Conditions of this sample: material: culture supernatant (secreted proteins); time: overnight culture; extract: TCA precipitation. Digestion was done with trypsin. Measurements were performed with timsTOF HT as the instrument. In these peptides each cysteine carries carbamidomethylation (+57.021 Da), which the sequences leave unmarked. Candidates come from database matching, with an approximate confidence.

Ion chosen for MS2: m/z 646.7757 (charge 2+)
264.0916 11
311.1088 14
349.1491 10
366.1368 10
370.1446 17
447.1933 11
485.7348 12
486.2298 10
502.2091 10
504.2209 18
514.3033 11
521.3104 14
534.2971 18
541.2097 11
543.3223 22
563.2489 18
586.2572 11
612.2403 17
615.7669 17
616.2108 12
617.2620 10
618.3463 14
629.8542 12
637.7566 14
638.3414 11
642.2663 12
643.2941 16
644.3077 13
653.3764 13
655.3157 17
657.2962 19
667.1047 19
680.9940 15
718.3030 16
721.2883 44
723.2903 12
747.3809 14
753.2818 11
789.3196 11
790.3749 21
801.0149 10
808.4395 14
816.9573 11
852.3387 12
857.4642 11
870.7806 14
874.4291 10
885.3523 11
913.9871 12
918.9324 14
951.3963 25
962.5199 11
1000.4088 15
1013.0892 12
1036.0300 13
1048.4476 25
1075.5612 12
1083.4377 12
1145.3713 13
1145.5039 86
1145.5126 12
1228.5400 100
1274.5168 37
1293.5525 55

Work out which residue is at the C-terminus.
Residue: lysine (K).

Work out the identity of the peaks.
643.2941 y5, 790.3749 y6 +F, 1048.4476 y8 +EE, 1145.5039 y9 +P, 721.2883 b6, 852.3387 b7 +M, 951.3963 b8-CH4SO, 637.7566 p-H2O++

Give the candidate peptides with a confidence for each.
{"M[Oxidation]PEEFAMYMK": "almost certain, 99%"}